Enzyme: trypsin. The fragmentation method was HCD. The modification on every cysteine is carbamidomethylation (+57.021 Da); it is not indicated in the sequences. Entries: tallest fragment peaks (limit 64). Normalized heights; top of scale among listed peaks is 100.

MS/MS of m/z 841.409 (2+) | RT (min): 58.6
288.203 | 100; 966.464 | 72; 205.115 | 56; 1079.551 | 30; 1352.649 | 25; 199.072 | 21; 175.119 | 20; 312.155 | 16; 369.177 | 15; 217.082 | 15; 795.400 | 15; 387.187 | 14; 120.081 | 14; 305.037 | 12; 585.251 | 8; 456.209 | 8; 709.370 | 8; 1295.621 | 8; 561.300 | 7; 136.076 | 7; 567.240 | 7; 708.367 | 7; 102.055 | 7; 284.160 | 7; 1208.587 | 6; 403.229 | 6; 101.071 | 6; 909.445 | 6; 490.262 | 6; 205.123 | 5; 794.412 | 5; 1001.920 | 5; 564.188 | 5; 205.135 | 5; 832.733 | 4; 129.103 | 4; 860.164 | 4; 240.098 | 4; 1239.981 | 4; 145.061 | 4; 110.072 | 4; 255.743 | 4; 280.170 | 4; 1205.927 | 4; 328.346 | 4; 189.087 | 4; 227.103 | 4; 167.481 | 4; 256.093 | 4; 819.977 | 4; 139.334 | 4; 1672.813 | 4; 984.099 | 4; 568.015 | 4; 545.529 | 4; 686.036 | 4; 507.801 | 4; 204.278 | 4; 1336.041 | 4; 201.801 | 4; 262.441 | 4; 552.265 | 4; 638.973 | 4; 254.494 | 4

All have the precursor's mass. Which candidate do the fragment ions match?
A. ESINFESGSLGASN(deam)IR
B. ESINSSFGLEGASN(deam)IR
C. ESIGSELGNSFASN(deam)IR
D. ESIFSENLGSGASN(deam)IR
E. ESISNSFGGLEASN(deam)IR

Candidate C: ESIGSELGNSFASN(deam)IR. The b and y ions that match come to 7 for A, 7 for B, 15 for C, 7 for D and 7 for E.

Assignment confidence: very strong, 99%
Labelled peaks:
288.203  y2+
966.464  y9+
1079.551  y10+
1352.649  y13+
199.072  b2-H2O+
175.119  y1+
312.155  b3-H2O+
369.177  b4-H2O+
217.082  b2+
795.400  y7+
387.187  b4+
120.081  immonium F
585.251  b6-H2O+
456.209  b5-H2O+
1295.621  y12+
561.300  y5+
708.367  y6+
102.055  a1+
1208.587  y11+
403.229  y3+
909.445  y8+
490.262  y4+
145.061  int. GS
189.087  a2+